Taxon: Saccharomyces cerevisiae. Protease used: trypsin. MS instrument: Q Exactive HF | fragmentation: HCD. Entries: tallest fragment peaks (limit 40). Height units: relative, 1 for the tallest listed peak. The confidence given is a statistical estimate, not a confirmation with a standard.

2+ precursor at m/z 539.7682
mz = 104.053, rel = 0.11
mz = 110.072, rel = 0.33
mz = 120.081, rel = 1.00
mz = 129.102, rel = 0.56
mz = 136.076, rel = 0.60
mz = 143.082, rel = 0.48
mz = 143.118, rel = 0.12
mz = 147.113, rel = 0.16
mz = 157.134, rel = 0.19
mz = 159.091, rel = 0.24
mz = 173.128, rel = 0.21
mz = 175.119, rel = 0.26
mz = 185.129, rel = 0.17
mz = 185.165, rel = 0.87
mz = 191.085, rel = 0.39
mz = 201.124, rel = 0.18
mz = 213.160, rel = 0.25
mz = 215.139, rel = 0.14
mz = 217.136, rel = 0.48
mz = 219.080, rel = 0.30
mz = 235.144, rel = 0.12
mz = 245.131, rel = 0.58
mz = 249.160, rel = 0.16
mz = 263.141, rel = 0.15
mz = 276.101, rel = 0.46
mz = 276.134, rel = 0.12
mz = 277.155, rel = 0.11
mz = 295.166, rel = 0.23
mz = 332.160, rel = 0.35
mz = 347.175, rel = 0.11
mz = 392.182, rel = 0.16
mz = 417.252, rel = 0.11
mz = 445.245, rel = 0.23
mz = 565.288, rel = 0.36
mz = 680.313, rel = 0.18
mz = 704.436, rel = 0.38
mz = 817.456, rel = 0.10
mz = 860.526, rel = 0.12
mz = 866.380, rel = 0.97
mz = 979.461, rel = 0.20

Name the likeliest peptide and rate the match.
1. VLGEDGFWR	high

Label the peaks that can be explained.
175.12	y1
565.29	y4
680.31	y5
866.38	y7
979.46	y8
213.16	b2
185.17	a2
120.08	F immonium
159.09	W immonium

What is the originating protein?
High-affinity methionine permease (MUP1, P50276), residues 528 to 536.

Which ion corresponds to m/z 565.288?
At m/z 565.288 the ion is y4, which denotes the last 4 residues (GFWR), charge 1+.